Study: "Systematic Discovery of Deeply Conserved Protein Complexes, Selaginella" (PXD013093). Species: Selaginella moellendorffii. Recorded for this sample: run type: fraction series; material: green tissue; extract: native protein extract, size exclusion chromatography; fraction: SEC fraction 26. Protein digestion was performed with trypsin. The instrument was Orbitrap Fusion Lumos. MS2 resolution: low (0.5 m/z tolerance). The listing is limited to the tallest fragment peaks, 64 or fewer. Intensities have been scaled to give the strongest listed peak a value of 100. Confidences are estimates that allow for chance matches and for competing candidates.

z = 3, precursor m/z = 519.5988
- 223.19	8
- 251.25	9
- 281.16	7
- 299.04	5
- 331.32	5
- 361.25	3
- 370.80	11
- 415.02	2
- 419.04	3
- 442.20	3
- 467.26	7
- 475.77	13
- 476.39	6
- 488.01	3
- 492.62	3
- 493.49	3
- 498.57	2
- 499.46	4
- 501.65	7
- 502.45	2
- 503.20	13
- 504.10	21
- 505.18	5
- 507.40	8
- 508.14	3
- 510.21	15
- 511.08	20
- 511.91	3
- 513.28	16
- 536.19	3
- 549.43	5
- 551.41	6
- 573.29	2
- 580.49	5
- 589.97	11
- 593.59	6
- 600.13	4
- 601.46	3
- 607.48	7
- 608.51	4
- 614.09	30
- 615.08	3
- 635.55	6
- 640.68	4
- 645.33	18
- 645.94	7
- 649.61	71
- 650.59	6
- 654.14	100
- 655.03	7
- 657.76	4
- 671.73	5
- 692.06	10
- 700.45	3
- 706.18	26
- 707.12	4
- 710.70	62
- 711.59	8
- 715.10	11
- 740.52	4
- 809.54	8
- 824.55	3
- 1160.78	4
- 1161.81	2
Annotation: {"y3": 331.32, "y5": 607.48, "y8(2+)": 504.10, "y10(2+)": 589.97, "y11(2+)": 654.14, "y12(2+)": 710.70, "b2": 251.25, "b5": 551.41, "b8(2+)": 475.77, "b9(2+)": 549.43, "b10(2+)": 614.09, "b11(2+)": 649.61, "b12(2+)": 706.18, "a2": 223.19, "y5 13C": 608.51}
Candidate: HIQGDRQDFEALK
Confidence: very strong, 99%
Mass error: +0.2 ppm | Matched intensity: 56% | Neutral mass: 1555.775 Da